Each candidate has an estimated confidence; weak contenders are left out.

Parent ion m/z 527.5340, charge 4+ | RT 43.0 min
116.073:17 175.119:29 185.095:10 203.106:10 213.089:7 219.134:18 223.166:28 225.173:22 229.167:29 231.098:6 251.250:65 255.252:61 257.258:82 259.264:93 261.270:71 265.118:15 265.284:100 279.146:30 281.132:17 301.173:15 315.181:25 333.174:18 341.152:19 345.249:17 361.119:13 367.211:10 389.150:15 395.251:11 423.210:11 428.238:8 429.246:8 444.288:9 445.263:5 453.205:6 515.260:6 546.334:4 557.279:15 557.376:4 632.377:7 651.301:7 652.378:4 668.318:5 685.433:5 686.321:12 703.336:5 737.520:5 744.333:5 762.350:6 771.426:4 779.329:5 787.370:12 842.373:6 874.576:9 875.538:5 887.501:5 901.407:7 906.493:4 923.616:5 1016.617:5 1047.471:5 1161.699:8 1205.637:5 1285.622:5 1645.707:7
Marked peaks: 175.119 -> y1+ +R, 445.263 -> y3+ +NR, 703.336 -> y5+ +EE, 1047.471 -> y8+ +ENT, 395.251 -> b4++, 652.378 -> b9++, 428.238 -> y3-NH3+, 557.279 -> y4-NH3+, 279.146 -> y4-NH3++, 686.321 -> y5-NH3+, 787.370 -> y6-NH3+, 901.407 -> y7-NH3+, 651.301 -> y11-NH3++, 557.376 -> b2-NH3+, 685.433 -> b3-NH3+
Peptide call: (+304.21)-RLQSIGTENTEENRR 90%
Mass error: -1.6 ppm
Cleavages seen: 6 of 14
From protein: Fructose-bisphosphate aldolase (Aldoa, A0A061IB69)
Residues the ladder does not order: R1-S4, I5-T7, E8-N9, N13-R14

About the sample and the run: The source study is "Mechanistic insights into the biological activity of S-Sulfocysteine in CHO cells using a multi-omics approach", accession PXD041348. organism=Cricetulus griseus. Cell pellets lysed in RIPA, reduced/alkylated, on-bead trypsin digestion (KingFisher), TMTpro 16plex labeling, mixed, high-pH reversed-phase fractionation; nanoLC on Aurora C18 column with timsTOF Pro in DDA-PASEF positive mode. Sample details: run type: fraction series; strain: CHO-K1 GS; material: cells; extract: tryptic peptides, high pH reversed-phase fraction; fraction: fraction 2. The sample was digested using trypsin. Spectrometer: timsTOF Pro.